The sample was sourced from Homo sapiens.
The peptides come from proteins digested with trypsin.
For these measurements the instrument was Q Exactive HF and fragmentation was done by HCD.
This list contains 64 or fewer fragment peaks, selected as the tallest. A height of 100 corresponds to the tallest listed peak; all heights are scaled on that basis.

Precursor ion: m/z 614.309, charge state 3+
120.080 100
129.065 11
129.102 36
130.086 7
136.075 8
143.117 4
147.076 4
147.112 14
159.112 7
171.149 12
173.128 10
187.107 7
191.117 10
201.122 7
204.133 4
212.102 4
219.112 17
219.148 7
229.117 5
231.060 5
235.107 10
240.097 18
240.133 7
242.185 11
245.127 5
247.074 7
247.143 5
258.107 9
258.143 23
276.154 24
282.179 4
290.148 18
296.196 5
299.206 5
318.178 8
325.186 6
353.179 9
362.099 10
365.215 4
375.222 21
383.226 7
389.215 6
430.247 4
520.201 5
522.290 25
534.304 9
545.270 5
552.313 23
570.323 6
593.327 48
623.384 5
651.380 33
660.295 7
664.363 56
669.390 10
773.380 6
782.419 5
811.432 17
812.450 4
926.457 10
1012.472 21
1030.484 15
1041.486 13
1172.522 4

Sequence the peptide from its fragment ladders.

The precursor ion (m/z 614.309, charge 3+) has a neutral mass of 1839.905 Da.

In the y series, reading runs from the C-terminus and begins at water plus a proton (19.018):
y1 147.112: +128.094 = K
y2 276.154: +129.042 = E
y3 375.222: +99.068 = V
y4 522.290: +147.068 = F
y5 593.327: +71.037 = A
y6 664.363: +71.036 = A
y7 811.432: +147.069 = F
y8 926.457: +115.025 = D
y9 1041.486: +115.029 = D
y10 1172.522: +131.036 = M
The last y ion falls 668.39 short of MH+, which corresponds to a gap of unknown composition

b-ion ladder, read starting at the N-terminus, from a single proton (1.007):
b2 258.107: +257.100 = a gap that could be A + W, or C(+57.02) + P, or E + Q
b? 570.323: +312.216 = a gap consistent with R + R
b? 669.390: +99.067 = V
b? 1030.484: +361.094 = a gap of unknown composition

Combined: {257.100}{312.216}VMDDFAAFVEK. These steps give only the mass of each gap.

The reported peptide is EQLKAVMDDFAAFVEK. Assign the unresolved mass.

- EQ: calculated 257.101, observed 257.100
- LKA: calculated 312.216, observed 312.216
Whole peptide: calculated 1839.908 Da, measured 1839.905.

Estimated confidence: firm
Labelled peaks: y1+ 147.112; y2+ 276.154; y3+ 375.222; y4+ 522.290; y5+ 593.327; y6+ 664.363; y7+ 811.432; y8+ 926.457; y9+ 1041.486; y10+ 1172.522; b2+ 258.107; b5+ 570.323; b6+ 669.390; b9+ 1030.484; y1-H2O+ 129.102; y1-NH3+ 130.086; y2-H2O+ 258.143; b2-H2O+ 240.097; b3-H2O+ 353.179; b5-H2O+ 552.313; b6-H2O+ 651.380; b7-H2O+ 782.419; b9-H2O+ 1012.472; internal FA-CO 191.117; internal VE-CO 201.122; internal FA 219.112; internal FV-CO 219.148; internal VE 229.117; internal DD 231.060; internal LK 242.185; internal MD 247.074; internal FV 247.143; internal FAA 290.148; internal KAV 299.206; internal AFV 318.178; internal MDD 362.099; internal AAFV 389.215; internal KAVM 430.247; imm(F) 120.080